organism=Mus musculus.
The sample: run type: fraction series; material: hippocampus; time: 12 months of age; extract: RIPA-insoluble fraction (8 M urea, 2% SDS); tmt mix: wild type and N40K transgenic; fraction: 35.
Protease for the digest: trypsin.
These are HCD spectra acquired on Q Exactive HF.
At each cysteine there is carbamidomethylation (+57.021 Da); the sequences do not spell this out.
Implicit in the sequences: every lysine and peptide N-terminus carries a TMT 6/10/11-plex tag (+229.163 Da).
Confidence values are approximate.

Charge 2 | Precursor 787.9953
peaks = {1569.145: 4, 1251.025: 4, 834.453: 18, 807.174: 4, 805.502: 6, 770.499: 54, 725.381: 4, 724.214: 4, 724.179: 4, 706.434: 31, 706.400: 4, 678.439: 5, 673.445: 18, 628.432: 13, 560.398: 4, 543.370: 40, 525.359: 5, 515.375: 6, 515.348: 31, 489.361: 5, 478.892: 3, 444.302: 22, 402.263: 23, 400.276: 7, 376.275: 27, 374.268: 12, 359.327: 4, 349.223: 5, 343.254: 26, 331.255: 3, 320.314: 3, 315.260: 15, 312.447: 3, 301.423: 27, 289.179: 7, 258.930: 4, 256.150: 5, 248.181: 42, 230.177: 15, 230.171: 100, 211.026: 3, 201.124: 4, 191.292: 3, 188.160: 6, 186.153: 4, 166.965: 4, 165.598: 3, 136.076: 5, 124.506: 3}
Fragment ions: 376.275 [y1] | 489.361 [y2] | 673.445 [y4] | 770.499 [y5] | 343.254 [b1] | 444.302 [b2] | 543.370 [b3] | 706.434 [b4] | 805.502 [b5] | 525.359 [b3-H2O] | 315.260 [a1] | 515.375 [a3] | 678.439 [a4] | 136.076 [imm(Y)] | 230.171 [whole tag]
Top candidate: LTVYVPPSIK [0.90]
Mods: only the fixed ones | Chemical formula: C70[13C]8H129N13[15N]2O18 | Monoisotopic mass: 1573.9849 Da | Error: -5.6 ppm | Share of listed intensity explained: 56% | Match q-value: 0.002 | Order not fixed by the main ion series: P7-S8